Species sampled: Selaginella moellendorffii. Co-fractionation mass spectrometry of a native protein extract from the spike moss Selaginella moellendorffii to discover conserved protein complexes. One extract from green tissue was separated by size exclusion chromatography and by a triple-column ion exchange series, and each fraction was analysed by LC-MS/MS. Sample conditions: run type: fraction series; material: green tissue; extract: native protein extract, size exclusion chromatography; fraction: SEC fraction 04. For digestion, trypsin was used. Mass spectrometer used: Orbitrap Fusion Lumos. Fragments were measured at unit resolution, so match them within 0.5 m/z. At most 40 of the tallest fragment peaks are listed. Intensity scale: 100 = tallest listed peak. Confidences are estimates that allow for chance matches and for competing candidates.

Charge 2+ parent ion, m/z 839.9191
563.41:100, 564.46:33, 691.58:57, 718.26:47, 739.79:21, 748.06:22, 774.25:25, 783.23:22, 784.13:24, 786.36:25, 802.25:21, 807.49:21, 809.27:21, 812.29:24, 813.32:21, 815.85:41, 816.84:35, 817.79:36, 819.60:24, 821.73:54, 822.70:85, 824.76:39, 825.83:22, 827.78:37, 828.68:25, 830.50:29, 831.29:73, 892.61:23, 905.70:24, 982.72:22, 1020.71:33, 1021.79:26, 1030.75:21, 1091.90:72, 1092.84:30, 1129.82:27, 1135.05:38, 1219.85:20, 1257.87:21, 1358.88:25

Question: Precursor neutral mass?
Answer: Taking the proton mass 1.00728 off the m/z and then multiplying by 2 gives 1677.824 Da.

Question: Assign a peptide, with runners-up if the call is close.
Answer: IMTNQADDVGSLISSK
Probability: 99%
Close rivals: none found

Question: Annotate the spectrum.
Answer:
- 691.58: y7+
- 718.26: y14++
- 831.29: p-H2O++
- 905.70: y9+
- 1020.71: y10+
- 1021.79: y10+ M+1
- 1091.90: y11+
- 1092.84: y11+ M+1
- 1219.85: y12+
- 1358.88: b13+